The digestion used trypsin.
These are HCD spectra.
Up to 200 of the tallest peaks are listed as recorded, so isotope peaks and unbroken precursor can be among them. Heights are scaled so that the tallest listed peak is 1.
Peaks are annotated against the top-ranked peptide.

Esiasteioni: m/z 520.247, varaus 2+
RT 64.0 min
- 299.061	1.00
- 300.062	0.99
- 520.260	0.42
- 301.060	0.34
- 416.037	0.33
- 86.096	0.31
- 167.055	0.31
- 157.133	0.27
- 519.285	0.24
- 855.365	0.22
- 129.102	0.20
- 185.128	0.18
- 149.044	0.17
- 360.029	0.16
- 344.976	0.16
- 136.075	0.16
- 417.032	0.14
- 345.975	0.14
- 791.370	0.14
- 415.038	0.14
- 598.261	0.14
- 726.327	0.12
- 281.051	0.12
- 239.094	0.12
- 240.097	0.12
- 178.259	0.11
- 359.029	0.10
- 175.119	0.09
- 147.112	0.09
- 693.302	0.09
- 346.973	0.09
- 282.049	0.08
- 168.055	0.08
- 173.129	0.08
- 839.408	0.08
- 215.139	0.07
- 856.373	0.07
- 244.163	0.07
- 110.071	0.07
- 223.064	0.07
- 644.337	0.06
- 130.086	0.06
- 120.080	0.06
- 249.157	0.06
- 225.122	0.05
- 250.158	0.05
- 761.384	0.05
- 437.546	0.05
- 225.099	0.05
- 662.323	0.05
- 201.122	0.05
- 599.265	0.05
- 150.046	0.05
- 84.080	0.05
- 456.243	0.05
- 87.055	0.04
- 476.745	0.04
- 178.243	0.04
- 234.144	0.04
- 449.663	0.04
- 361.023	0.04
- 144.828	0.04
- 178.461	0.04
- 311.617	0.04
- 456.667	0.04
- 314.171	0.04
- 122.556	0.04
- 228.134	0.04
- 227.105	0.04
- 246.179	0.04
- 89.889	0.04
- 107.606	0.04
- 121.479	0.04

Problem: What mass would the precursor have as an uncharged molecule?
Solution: 1038.479 Da, from (m/z − 1.00728) × 2.

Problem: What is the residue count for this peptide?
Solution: Residue count: 8.

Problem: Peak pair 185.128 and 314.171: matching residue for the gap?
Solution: Delta = 129.043; match: glutamate (E) (residue mass 129.043).

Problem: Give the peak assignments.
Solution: y1 +R = 175.119, y4 +FM(+15.99)E = 598.261, y5 +Q = 726.327, y6 +E = 855.365, b2 +AL = 185.128, b3 +E = 314.171, y5-CH4SO = 662.323, y6-CH4SO = 791.370, a2 = 157.133, imm(L/I) = 86.096, imm(F) = 120.080, y4 M+1 = 599.265, y6 M+1 = 856.373

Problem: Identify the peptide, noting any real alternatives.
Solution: ALEQFM(+15.99)ER 95%

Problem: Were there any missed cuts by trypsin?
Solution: Missed cleavages: none.